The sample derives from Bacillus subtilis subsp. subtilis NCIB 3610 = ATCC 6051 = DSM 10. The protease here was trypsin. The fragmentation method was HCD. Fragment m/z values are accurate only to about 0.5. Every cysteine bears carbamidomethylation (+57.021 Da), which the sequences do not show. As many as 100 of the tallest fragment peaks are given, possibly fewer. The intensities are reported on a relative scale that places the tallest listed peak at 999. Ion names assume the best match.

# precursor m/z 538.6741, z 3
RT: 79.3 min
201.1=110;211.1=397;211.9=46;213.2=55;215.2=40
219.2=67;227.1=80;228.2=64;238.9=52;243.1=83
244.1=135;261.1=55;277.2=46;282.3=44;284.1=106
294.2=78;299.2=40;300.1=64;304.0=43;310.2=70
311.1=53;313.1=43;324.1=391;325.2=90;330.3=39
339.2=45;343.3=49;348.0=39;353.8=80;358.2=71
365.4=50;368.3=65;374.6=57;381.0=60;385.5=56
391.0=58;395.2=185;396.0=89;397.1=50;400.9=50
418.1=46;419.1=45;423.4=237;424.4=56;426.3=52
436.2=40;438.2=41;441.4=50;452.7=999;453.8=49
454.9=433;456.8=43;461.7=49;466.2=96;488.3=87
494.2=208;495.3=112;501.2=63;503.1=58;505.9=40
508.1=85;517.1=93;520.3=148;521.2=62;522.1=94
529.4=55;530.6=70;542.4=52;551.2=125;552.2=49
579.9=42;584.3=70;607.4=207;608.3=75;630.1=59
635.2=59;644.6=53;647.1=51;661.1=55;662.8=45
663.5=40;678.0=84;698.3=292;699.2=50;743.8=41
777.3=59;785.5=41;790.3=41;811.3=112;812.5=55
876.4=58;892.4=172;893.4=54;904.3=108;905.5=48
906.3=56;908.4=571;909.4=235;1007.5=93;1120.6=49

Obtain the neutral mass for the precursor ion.
Applying (m/z − 1.00728) × 3 yields 1613.000 Da.

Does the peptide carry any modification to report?
No, none.

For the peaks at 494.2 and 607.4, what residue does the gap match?
Taking the difference yields 113.2, in agreement with leucine or isoleucine (L/I), residue mass 113.1.

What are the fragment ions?
b(3)+ 284.1
y(2)+ 294.2
y(8)++ 454.9
b(5)+ 494.2
y(5)+ 551.2
y(5)+ isotope 552.2
b(6)+ 607.4
y(6)+ 698.3
y(6)+ isotope 699.2
y(7)+ 811.3
y(8)+ 908.4
y(8)+ isotope 909.4
y(9)+ 1007.5
y(10)+ 1120.6

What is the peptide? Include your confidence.
1. AIVPLLVPLFVSAFK (prob. 0.99)

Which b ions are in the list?
b3, b5 and b6.